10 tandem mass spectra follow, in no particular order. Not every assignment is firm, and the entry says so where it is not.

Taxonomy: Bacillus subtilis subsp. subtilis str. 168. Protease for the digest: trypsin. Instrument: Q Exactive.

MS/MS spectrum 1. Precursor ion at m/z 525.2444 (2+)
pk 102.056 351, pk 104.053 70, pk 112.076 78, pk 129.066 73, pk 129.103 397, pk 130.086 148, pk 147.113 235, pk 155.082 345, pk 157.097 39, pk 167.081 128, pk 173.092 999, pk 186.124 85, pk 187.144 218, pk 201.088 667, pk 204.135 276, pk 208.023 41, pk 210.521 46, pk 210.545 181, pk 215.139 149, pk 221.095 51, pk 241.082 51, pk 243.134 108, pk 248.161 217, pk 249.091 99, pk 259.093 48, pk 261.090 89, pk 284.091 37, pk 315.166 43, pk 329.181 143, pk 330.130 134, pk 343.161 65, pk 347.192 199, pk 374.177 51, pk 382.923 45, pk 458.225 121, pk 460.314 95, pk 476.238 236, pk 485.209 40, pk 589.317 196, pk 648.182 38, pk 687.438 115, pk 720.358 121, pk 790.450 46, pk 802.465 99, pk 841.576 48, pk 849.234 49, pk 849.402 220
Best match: AEEMIEE(me)GK (probable, 85%) or anything else (unlikely, 15%)
Precursor mass error: -0.4 ppm | Taxon: Bacillus subtilis
Marked peaks:
173.09 → a2
201.09 → b2
129.10 → y1-H2O
102.06 → E immonium
204.14 → y2
476.24 → y4
147.11 → y1
849.40 → y7
347.19 → y3
589.32 → y5
215.14 → internal-IE-CO
130.09 → y1-NH3
329.18 → y3-H2O
330.13 → b3
458.23 → y4-H2O
720.36 → y6
243.13 → internal-IE
261.09 → internal-EM
186.12 → y2-H2O
104.05 → M immonium
241.08 → internal-EE-H2O
374.18 → internal-EMI
259.09 → internal-EE

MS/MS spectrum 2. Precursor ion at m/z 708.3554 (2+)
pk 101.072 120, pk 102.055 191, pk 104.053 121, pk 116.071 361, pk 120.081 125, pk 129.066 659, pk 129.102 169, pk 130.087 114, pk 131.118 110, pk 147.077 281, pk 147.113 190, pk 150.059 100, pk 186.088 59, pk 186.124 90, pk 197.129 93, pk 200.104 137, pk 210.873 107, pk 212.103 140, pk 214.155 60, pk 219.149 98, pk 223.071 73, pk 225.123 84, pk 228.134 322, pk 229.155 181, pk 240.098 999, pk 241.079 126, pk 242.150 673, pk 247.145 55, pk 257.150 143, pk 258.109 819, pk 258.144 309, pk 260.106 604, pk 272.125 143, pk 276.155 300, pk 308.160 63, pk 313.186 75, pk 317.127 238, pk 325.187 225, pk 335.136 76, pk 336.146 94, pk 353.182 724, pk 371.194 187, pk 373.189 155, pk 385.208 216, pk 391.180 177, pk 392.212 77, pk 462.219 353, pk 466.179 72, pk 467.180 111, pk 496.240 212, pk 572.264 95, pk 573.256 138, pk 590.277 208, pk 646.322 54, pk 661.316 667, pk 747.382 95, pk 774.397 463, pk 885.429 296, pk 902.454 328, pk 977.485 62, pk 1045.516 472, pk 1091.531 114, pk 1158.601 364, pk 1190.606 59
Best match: EQLE(me)QLAQADEK (probable, 90%)
Precursor mass error: +1.6 ppm | Taxon: Bacillus subtilis
Marked peaks:
240.10 → b2-H2O
258.11 → b2
353.18 → b3-H2O
242.15 → internal-QL
661.32 → y6
1045.52 → y9
774.40 → y7
1158.60 → y10
462.22 → y4
902.45 → y8
258.14 → y2-H2O
276.16 → y2
885.43 → y8-NH3
385.21 → internal-QLE(me)
496.24 → b4-H2O
590.28 → y5
102.06 → a1
147.11 → y1
371.19 → b3
229.16 → internal-LE(me)-CO
391.18 → y3
129.10 → y1-H2O
257.15 → internal-LE(me)
272.13 → internal-E(me)Q
573.26 → y5-NH3
200.10 → internal-AQ
241.08 → b2-NH3
101.07 → Q immonium
130.09 → y1-NH3
572.26 → y5-H2O
313.19 → internal-QLA
214.16 → internal-QL-CO

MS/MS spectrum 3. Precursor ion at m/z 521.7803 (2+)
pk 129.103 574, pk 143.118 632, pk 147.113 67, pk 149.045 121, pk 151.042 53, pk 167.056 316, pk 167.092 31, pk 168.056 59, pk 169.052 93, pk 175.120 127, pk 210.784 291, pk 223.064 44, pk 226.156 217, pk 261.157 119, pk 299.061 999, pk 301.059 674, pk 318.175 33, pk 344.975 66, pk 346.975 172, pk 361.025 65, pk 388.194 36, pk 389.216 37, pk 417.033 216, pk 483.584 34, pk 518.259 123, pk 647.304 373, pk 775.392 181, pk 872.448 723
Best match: GIPKEEAE(me)R (probable, 90%)
Precursor mass error: +0.5 ppm | Taxon: Bacillus subtilis
Marked peaks:
872.45 → y7
143.12 → a2
647.30 → y5
775.39 → y6
175.12 → y1
518.26 → y4
389.22 → y3
388.19 → y6++
318.18 → y2

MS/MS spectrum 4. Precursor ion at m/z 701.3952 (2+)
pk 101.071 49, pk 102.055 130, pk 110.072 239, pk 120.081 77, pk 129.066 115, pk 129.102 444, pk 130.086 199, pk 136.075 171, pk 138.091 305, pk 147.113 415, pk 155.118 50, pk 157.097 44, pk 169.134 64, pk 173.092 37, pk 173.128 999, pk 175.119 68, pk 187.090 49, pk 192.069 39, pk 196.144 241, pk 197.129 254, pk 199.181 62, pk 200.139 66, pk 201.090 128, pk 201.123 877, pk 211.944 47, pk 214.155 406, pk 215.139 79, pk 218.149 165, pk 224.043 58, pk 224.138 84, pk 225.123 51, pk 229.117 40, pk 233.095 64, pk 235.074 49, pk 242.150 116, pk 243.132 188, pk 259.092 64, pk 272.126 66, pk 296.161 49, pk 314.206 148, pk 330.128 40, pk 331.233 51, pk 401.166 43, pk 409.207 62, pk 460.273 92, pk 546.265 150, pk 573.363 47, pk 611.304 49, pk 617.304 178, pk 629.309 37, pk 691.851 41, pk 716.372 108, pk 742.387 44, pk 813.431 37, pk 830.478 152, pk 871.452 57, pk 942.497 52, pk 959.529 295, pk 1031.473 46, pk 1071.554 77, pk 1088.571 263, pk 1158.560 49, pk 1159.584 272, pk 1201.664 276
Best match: SLLEE(me)DKIELAK (possible, 50%) or SLLEED(me)KIELAK (unlikely, 30%) or anything else (unlikely, 20%)
The peaks do not settle the modification site.
Taxon: Bacillus subtilis
Marked peaks (best match):
173.13 → a2
201.12 → b2
129.10 → y1-H2O
147.11 → y1
959.53 → y8
1201.66 → y10
1088.57 → y9
130.09 → y1-NH3
243.13 → internal-LE
218.15 → y2
314.21 → b3
102.06 → E immonium
460.27 → y4
215.14 → internal-LE-CO
1071.55 → b9
200.14 → y2-H2O
259.09 → internal-E(me)D
942.50 → b8
331.23 → y3
225.12 → internal-LE-H2O
573.36 → y5

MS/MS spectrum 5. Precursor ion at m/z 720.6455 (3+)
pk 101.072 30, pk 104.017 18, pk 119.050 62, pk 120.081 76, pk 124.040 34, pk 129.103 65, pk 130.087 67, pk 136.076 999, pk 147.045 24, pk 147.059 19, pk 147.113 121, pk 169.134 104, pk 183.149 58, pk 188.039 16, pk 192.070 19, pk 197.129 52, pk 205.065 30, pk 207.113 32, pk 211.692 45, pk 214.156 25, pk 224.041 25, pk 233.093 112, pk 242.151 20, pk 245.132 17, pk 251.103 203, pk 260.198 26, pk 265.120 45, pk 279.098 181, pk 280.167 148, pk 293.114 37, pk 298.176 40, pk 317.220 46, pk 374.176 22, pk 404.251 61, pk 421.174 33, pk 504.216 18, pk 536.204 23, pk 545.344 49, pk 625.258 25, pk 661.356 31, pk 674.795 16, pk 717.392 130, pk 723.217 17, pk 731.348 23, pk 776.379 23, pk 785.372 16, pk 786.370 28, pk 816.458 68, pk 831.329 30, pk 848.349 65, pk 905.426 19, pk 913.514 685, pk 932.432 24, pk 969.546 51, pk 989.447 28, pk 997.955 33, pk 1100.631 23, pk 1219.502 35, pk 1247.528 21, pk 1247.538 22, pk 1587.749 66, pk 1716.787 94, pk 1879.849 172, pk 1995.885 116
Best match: YDYEQLVFC(pam)QDEQSGLK, carrying an aluminium ion in place of three protons (+23.958 Da) at an undetermined site (possible, 40%) or anything else (possible, 60%)
Marked peaks:
136.08 → Y immonium
251.10 → a2
279.10 → b2
147.11 → y1
120.08 → F immonium
130.09 → y1-NH3
129.10 → y1-H2O
404.25 → y4
317.22 → y3
421.17 → internal-YEQ
661.36 → y6
101.07 → Q immonium
786.37 → y13-H2O++
260.20 → y2
625.26 → y10++
536.20 → internal-DYEQ
674.80 → y11++

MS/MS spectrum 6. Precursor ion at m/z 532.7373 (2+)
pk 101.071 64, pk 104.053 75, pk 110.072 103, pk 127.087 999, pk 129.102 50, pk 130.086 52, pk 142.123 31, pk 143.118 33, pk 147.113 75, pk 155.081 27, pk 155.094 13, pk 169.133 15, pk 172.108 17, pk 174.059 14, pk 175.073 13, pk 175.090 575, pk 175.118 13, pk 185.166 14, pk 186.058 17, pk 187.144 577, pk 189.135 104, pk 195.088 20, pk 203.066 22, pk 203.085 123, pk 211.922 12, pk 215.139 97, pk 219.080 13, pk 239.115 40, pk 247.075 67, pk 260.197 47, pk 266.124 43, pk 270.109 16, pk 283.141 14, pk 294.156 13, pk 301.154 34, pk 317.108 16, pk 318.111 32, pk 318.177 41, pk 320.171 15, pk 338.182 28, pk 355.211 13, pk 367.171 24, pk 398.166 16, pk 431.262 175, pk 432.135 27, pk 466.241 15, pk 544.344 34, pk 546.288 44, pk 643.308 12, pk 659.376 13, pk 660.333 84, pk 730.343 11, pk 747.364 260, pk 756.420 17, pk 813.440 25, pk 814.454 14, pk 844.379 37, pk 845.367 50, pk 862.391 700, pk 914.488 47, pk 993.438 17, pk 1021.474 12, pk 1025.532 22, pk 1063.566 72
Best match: AMDSNDLER(me) (likely, 75%) or AMDSNDLE(me)R (unlikely, 15%)
The peaks do not settle the modification site.
Taxon: Bacillus subtilis
Marked peaks (best match):
862.39 → y7
175.09 → a2
747.36 → y6
431.26 → y3
203.09 → b2
189.14 → y1
660.33 → y5
104.05 → M immonium
247.08 → internal-MD
845.37 → y7-NH3
546.29 → y4
318.18 → y2
844.38 → y7-H2O
301.15 → y2-NH3
318.11 → b3
432.14 → internal-DSND
203.07 → internal-DS
993.44 → y8
172.11 → y1-NH3
317.11 → internal-DSN
219.08 → internal-MD-CO
175.07 → internal-DS-CO
643.31 → y5-NH3
730.34 → y6-NH3

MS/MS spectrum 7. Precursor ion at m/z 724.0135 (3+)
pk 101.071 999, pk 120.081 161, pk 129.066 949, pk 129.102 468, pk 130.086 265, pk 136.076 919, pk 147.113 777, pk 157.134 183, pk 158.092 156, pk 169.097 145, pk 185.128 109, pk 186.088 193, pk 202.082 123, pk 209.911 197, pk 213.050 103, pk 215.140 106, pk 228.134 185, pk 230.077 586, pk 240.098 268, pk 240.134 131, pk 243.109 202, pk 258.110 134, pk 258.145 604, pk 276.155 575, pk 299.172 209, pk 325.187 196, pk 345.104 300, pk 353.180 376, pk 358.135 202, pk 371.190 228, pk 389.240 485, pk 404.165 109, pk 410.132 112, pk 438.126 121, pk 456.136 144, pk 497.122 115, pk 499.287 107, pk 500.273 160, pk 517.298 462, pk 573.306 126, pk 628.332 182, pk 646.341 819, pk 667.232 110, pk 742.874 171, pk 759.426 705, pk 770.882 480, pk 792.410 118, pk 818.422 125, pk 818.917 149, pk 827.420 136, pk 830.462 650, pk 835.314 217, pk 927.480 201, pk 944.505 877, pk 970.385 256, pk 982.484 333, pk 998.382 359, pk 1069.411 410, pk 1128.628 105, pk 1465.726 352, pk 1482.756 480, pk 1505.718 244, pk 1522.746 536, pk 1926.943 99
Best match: GANDDITPAYALNALEQIEK, carrying an aluminium ion in place of three protons (+23.958 Da) at an undetermined site (probable, 90%)
Taxon: Bacillus subtilis
Marked peaks:
101.07 → a2
129.07 → b2
136.08 → Y immonium
944.51 → y8
646.34 → y5
147.11 → y1
759.43 → y6
830.46 → y7
258.15 → y2-H2O
230.08 → internal-ND
276.16 → y2
389.24 → y3
129.10 → y1-H2O
517.30 → y4
353.18 → internal-LEQ-H2O
240.10 → internal-EQ-H2O
130.09 → y1-NH3
371.19 → internal-LEQ
299.17 → internal-ALN
243.11 → b3
358.14 → b4
927.48 → y8-NH3
186.09 → internal-AN
228.13 → internal-LN
157.13 → internal-AL-CO
628.33 → y5-H2O
500.27 → y4-NH3
158.09 → internal-AN-CO
169.10 → internal-PA
258.11 → internal-EQ
202.08 → internal-ND-CO
497.12 → b5
185.13 → internal-AL
499.29 → y4-H2O
215.14 → internal-IT
1128.63 → y10

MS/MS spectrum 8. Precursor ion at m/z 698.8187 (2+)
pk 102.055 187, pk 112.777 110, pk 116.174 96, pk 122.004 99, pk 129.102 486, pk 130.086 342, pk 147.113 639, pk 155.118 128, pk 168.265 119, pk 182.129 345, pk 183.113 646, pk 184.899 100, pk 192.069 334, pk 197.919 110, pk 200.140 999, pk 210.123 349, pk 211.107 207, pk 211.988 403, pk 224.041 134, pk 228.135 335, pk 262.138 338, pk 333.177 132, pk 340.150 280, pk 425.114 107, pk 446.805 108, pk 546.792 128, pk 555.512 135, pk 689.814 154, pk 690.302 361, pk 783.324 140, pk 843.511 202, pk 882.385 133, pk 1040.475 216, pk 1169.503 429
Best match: QVEASVANNEADK with a sodium ion in place of a proton (+21.982 Da) (unlocalised) (probable, 90%)
Taxon: Bacillus subtilis
Marked peaks:
200.14 → a2
147.11 → y1
129.10 → y1-H2O
1169.50 → y11
690.30 → parent-NH3++
210.12 → b2-H2O
130.09 → y1-NH3
262.14 → y2
228.14 → b2
340.15 → b3-NH3
211.11 → b2-NH3
102.06 → E immonium
689.81 → parent-H2O++
783.32 → y7
882.39 → y8
333.18 → y3

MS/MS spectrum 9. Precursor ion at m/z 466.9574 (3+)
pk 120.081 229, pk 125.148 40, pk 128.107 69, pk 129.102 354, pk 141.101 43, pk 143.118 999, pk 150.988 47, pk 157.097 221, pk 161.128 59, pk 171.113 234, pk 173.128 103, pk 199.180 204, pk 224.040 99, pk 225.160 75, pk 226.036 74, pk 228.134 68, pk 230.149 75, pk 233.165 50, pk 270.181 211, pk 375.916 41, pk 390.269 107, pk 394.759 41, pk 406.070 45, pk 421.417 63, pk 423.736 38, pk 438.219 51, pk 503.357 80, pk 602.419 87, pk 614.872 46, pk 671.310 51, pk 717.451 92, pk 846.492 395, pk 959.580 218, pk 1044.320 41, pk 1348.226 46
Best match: AVGVLIEDVLTKK(me) (possible, 60%) or AVGVLIEDVLTK(me)K (unlikely, 30%)
The peaks do not settle the modification site.
Taxon: Bacillus subtilis
Marked peaks (best match):
143.12 → a2
846.49 → y7
129.10 → internal-VG-CO
171.11 → b2
157.10 → internal-VG
959.58 → y8
270.18 → internal-GVL
390.27 → y3
717.45 → y6
602.42 → y5
503.36 → y4
230.15 → internal-TK
228.13 → b3
161.13 → y1
614.87 → y11++

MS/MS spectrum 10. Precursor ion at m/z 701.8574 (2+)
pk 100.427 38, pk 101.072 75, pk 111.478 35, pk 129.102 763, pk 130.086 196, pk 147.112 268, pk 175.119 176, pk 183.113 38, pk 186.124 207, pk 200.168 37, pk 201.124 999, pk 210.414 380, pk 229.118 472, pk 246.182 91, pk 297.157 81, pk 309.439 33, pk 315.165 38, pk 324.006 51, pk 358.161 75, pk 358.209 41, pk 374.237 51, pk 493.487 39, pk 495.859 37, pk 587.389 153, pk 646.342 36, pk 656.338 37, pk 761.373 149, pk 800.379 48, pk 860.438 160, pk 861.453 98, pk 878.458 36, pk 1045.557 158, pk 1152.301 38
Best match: DLEGKVDE(me)EQVK (possible, 45%) or DLEGKVDEE(me)QVK (possible, 45%)
The peaks do not settle the modification site.
Taxon: Bacillus subtilis
Marked peaks (best match):
201.12 → a2
129.10 → y1-H2O
229.12 → b2
147.11 → y1
186.12 → internal-GK
130.09 → y1-NH3
860.44 → y7
1045.56 → y9
761.37 → y6
246.18 → y2
297.16 → internal-EGK-H2O
101.07 → Q immonium
358.16 → b3
374.24 → y3
315.17 → internal-EGK
646.34 → y5